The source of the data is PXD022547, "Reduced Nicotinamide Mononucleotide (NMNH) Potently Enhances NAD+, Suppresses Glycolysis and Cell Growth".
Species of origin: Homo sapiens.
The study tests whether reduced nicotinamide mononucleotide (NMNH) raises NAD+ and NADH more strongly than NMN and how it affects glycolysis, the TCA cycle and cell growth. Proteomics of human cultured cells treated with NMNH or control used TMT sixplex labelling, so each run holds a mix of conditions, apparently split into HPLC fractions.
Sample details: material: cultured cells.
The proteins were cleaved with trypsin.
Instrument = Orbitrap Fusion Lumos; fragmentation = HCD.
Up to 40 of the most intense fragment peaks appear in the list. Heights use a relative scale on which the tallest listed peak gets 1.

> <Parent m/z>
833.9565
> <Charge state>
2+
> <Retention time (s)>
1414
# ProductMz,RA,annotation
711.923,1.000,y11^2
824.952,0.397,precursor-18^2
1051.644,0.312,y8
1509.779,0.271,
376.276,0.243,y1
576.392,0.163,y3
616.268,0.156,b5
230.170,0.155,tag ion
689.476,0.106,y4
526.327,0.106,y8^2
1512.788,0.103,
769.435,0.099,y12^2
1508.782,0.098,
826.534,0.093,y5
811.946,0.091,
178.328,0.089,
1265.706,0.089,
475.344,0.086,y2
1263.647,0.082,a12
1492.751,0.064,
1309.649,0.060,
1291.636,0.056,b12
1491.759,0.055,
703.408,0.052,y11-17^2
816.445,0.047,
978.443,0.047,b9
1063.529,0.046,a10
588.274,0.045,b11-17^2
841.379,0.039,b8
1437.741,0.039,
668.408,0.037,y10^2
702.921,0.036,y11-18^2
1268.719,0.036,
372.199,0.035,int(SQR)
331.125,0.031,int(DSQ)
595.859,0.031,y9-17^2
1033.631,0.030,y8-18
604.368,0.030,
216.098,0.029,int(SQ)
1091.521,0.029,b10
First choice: EDSQRPGAHLTVK(+229.16)
P(correct): 99%
Elemental formula: C68[13C]4H120N21[15N]O23
Matched intensity: 77%
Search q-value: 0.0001
Precursor neutral mass: 1665.898 Da